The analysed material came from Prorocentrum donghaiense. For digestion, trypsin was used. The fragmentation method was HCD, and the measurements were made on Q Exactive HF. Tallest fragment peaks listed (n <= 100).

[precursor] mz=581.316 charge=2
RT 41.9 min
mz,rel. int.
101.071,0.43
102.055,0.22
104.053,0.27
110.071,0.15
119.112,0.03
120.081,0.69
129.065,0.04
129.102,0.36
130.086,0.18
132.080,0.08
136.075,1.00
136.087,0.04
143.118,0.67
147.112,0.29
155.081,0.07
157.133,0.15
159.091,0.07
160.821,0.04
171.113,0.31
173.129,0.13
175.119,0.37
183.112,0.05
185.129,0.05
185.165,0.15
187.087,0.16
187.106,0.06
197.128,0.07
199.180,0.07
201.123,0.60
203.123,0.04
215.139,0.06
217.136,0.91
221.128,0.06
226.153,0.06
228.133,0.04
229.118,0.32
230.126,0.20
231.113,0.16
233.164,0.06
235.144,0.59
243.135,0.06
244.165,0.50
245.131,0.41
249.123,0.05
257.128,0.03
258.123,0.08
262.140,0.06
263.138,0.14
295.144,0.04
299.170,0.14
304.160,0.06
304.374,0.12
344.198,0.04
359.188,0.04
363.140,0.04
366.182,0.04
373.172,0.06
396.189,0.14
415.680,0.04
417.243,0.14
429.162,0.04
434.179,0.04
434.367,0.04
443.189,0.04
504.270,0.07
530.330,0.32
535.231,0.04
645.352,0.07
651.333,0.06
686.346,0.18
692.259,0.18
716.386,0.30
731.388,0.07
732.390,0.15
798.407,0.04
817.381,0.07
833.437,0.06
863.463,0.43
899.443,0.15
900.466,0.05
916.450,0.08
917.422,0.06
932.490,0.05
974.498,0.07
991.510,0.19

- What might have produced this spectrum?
  AVQFADLLER (prob. 99%)

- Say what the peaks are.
  101.07 -> imm Q | 102.06 -> imm E | 120.08 -> imm F | 143.12 -> a2 | 171.11 -> b2 | 175.12 -> y1 | 299.17 -> b3 | 304.16 -> y2 | 417.24 -> y3 | 530.33 -> y4 | 645.35 -> y5 | 716.39 -> y6 | 863.46 -> y7 | 974.50 -> y8-NH3 | 991.51 -> y8